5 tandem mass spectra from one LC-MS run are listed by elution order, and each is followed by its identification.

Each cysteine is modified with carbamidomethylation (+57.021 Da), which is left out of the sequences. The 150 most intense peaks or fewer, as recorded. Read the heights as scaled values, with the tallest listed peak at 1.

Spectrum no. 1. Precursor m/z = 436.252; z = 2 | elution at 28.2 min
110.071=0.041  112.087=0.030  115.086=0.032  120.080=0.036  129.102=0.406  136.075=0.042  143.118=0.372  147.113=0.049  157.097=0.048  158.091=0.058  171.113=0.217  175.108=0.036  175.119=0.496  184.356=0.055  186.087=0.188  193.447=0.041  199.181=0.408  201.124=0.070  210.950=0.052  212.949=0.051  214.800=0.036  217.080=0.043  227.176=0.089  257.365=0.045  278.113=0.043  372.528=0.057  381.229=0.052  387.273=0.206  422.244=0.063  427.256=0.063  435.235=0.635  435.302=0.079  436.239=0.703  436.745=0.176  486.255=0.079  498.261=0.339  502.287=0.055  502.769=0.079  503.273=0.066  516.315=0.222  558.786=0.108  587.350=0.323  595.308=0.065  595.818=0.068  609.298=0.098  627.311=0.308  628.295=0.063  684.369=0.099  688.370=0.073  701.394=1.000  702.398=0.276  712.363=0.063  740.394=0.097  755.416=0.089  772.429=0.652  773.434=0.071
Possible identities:
1. VANAELVR - high, 99%
Modifications: none | Explained intensity: 45% | Taxon: Homo sapiens
Annotated peaks:
701.39,y6
772.43,y7
175.12,y1
143.12,a2
587.35,y5
702.40,y6 iso1
516.32,y4
171.11,b2
387.27,y3
186.09,internal AN
684.37,y6-17
773.43,y7 iso1
158.09,y1-17
112.09,imm R-17

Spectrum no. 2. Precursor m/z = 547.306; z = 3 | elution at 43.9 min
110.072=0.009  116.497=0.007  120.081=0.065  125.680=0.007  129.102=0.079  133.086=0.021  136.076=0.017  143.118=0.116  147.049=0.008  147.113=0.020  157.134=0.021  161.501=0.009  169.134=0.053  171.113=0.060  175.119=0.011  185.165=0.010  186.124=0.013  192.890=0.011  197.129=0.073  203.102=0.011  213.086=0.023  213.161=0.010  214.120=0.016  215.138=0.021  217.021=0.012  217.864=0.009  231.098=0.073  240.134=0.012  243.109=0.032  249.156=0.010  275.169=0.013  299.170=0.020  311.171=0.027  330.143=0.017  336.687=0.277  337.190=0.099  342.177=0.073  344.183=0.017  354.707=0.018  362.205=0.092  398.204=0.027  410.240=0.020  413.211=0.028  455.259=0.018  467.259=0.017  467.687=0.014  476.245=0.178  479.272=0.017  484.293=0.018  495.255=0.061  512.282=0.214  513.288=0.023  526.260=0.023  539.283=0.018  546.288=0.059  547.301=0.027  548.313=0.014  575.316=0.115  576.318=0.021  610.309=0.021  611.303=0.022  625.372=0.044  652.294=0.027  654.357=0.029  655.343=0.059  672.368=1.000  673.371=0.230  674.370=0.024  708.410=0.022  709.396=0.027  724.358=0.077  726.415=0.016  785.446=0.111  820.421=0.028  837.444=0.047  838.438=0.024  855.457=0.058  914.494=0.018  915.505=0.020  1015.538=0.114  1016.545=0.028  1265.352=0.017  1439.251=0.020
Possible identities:
1. AVQNVITELPVNSQK - high, 99%
Modifications: none | Explained intensity: 85% | Taxon: Homo sapiens
Annotated peaks:
672.37,y6
336.69,y6^2
673.37,y6 iso1
512.28,b5
476.25,y4
143.12,a2
575.32,y5
1015.54,y9
785.45,y7
337.19,y6^2 iso1
362.21,y3
129.10,y1-18
342.18,internal VQN
197.13,internal PV
231.10,internal TE
495.26,b5-17
171.11,b2
655.34,y6-17
855.46,b8
169.13,internal PV-28
837.44,b8-18
625.37,b6
243.11,internal QN
654.36,y6-18
1016.55,y9 iso1
413.21,b4
311.17,internal PVN
547.30,p^3
398.20,internal PVNS
709.40,b7-17
674.37,y6 iso2
213.09,internal TE-18
513.29,b5 iso1
526.26,internal PVNSQ
708.41,b7-18
215.14,internal IT
576.32,y5 iso1
915.51,y8 iso1
147.11,y1
299.17,b3
914.49,y8
455.26,internal QNVI
330.14,internal NSQ
344.18,internal ITE
726.42,b7
214.12,internal NV
186.12,internal NV-28
275.17,y2
203.10,internal TE-28
185.17,internal VI-28
213.16,internal VI

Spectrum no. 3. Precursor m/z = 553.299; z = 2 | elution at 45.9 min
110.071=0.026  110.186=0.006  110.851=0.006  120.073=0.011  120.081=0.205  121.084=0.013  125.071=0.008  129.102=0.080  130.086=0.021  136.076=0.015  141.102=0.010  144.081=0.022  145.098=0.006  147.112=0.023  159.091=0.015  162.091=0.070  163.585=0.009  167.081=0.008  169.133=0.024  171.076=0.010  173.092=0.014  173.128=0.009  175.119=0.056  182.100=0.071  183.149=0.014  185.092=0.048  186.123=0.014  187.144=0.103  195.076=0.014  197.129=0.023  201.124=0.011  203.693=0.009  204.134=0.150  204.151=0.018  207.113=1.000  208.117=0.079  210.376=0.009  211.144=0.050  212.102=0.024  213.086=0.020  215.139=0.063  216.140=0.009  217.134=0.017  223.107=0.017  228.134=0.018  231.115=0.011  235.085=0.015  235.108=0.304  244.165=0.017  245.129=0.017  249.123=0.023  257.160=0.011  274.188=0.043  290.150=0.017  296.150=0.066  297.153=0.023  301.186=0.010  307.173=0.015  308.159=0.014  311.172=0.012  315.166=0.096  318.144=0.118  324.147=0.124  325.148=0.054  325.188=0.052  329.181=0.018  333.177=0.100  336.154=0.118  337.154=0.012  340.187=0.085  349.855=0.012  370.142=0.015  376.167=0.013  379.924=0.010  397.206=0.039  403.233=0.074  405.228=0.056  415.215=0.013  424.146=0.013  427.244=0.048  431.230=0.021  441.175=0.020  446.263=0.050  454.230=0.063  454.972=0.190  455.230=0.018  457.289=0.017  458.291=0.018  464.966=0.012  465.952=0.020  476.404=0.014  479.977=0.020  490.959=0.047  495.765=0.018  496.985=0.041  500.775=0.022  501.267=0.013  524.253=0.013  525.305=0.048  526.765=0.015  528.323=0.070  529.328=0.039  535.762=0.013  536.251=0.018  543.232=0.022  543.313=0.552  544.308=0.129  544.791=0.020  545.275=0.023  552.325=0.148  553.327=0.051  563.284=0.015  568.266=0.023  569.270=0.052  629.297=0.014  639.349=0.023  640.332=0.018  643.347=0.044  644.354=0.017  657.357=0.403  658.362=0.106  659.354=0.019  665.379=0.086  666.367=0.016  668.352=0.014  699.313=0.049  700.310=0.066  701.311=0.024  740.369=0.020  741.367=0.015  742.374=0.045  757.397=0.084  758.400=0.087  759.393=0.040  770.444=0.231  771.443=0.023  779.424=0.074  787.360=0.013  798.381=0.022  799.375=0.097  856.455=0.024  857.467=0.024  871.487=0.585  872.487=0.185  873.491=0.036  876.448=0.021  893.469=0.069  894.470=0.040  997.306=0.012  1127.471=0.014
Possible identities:
1. SFTLNPLEGK - high, 99%
Modifications: none | Explained intensity: 62% | Taxon: Homo sapiens
Annotated peaks:
207.11,a2
871.49,y8
543.31,y5
657.36,y6
235.11,b2
770.44,y7
120.08,imm F
872.49,y8 iso1
204.13,y2
318.14,b3-18
336.15,b3
658.36,y6 iso1
187.14,internal TL-28
333.18,y3
315.17,y3-18
340.19,internal PLE
129.10,y1-18
208.12,a2 iso1
454.23,internal NPLE
215.14,internal TL
325.19,internal LNP
211.14,internal PL
446.26,y4
525.31,y5-18
427.24,y8-18^2
397.21,internal PLEG
873.49,y8 iso2
212.10,internal NP
197.13,internal TL-18
545.28,b5-18
249.12,internal FT
771.44,y7 iso1
147.11,y1
639.35,y6-18
500.78,y9-18^2
431.23,b4-18
130.09,y1-17
640.33,y6-17
329.18,y6^2
228.13,internal LN
455.23,internal NPLE iso1
563.28,b5
186.12,y2-18
183.15,internal PL-28
308.16,a3
501.27,y9-17^2
121.08,imm F iso1
337.15,b3 iso1
231.12,internal FT-18
216.14,internal TL iso1

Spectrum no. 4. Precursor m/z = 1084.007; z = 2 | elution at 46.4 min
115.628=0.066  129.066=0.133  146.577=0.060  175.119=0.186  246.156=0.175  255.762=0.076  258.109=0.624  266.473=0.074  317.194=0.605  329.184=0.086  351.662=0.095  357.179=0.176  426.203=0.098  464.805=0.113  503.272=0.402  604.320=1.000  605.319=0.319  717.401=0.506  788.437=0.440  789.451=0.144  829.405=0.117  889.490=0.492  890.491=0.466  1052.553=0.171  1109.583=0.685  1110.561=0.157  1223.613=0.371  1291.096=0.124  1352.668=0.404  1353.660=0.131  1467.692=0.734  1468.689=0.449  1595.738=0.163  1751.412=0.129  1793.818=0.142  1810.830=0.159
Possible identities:
1. GAEVNTQDENGYTALTWAAR - high, 99%
Modifications: none | Explained intensity: 87% | Taxon: Homo sapiens
Annotated peaks:
604.32,y5
1467.69,y13
1109.58,y10
258.11,b3
317.19,y3
717.40,y6
889.49,y8
890.49,y8 iso1
1468.69,y13 iso1
788.44,y7
1352.67,y12
503.27,y4
1223.61,y11
605.32,y5 iso1
175.12,y1
357.18,b4
246.16,y2
1052.55,y9
1595.74,y14
1810.83,y16
1793.82,y16-17
129.07,b2
329.18,a4

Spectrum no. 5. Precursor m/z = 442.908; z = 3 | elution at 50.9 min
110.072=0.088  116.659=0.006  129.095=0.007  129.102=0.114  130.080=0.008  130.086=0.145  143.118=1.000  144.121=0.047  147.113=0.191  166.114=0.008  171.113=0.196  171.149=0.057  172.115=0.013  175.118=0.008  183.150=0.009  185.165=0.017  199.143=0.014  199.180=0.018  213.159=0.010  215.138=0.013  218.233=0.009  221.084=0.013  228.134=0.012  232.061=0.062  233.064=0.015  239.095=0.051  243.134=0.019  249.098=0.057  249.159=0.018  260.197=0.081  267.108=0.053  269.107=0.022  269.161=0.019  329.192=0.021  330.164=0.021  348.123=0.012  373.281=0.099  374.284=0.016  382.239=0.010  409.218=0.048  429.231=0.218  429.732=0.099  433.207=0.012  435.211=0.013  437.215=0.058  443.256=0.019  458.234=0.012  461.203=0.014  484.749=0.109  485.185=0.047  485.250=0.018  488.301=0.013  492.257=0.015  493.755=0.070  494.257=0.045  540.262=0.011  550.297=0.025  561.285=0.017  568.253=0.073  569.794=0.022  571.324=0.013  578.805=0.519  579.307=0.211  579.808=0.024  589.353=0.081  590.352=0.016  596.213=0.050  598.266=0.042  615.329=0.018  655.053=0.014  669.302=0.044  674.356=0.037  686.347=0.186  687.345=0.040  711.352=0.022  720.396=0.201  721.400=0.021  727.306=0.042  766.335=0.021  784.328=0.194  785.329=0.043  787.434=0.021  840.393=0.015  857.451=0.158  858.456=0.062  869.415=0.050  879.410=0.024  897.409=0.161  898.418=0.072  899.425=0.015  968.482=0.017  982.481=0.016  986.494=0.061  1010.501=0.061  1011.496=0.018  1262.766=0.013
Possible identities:
1. GLGLEHMTDLLK - high, 99%
Modifications: none | Explained intensity: 70% | Taxon: Homo sapiens
Annotated peaks:
143.12,a2
578.81,y10^2
429.23,y7^2
579.31,y10^2 iso1
720.40,y6
171.11,b2
147.11,y1
857.45,y7
130.09,y1-17
129.10,y1-18
484.75,y8-18^2
429.73,y7^2 iso1
373.28,y3
110.07,imm H
260.20,y2
589.35,y5
493.76,y8^2
858.46,y7 iso1
986.49,y8
437.22,internal GLEH
249.10,internal EH-18
267.11,internal EH
144.12,a2 iso1
485.19,internal HMTD
494.26,y8^2 iso1
550.30,y9^2
579.81,y10^2 iso2
269.11,internal HM
569.79,y10-18^2
721.40,y6 iso1
330.16,internal TDL
243.13,internal LE
485.25,y8-18^2 iso1
968.48,y8-18
374.28,y3 iso1
590.35,y5 iso1
461.20,internal MTDL
215.14,internal LE-28
172.12,b2 iso1
348.12,internal MTD
228.13,b3

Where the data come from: Organism of origin: Homo sapiens. Precursors were fragmented using HCD.